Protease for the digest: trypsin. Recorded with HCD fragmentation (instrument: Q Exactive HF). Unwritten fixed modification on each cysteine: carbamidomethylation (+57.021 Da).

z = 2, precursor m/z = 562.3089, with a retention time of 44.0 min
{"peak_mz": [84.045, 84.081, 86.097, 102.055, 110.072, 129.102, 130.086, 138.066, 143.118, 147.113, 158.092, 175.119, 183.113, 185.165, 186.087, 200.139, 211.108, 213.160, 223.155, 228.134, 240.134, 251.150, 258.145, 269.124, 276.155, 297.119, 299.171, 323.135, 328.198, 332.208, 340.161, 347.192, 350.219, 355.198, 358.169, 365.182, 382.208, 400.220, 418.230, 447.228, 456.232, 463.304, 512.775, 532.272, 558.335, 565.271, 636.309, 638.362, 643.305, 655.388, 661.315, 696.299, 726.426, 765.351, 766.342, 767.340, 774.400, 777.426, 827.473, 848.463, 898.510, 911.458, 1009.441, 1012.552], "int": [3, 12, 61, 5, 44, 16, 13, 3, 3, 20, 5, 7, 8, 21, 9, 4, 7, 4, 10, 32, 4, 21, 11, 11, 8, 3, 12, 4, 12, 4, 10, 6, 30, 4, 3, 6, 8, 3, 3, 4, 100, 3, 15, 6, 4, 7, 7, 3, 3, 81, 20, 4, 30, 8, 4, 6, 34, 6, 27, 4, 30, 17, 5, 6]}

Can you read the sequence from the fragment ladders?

The precursor has m/z 562.3089 and charge 2+, which gives a neutral mass of 1122.603 Da.

y series from the C-terminal end, starting value H2O + H+ (19.018):
y1 147.113: +128.095 = K
y2 276.155: +129.042 = E
y3 347.192: +71.037 = A
y4 418.230: +71.038 = A
y5 532.272: +114.042 = N
y6 661.315: +129.043 = E
y7 774.400: +113.085 = L/I
y8 911.458: +137.058 = H
From the last y ion up to MH+: 212.15 = possibly L/I + V (order not shown)

The b ladder begins at 1.007 (a proton) and is read from the N-terminus:
b2 213.160: +212.153 = possibly L/I + V (order not shown)
b3 350.219: +137.059 = H
b4 463.304: +113.085 = L/I
b(n) 777.426: +314.122 = possibly Q + W (order not shown)
b(n) 848.463: +71.037 = A
The last b ion falls 257.14 short of MH+ minus water, which corresponds to possibly E + K, or R + T (order not shown)

Together the steps give [gap 212.153]HLENAAEK, with each open stretch written as its mass. Each L may be isoleucine.

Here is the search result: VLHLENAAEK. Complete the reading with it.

212.153 = VL (calculated 212.152)
Total: 1122.603 Da calculated, 1122.603 Da from the precursor.

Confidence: high, 99%
Peak assignments: Imm-E-H2O at 84.045, Imm-K-NH3 at 84.081, Imm-L/I at 86.097, Imm-E at 102.055, Imm-H at 110.072, y1-H2O at 129.102, y1-NH3 at 130.086, y1 at 147.113, internal NA-CO at 158.092, a2 at 185.165, internal NA at 186.087, b2 at 213.160, internal LH-CO at 223.155, internal LH at 251.150, y2-H2O at 258.145, y2 at 276.155, b3-H2O at 332.208, y3 at 347.192, b3 at 350.219, y4-H2O at 400.220, y4 at 418.230, y8-H2O++ at 447.228, y8++ at 456.232, b4 at 463.304, y9++ at 512.775, y5 at 532.272, y6-H2O at 643.305, y6 at 661.315, y7 at 774.400, b7 at 777.426, b8 at 848.463, y8 at 911.458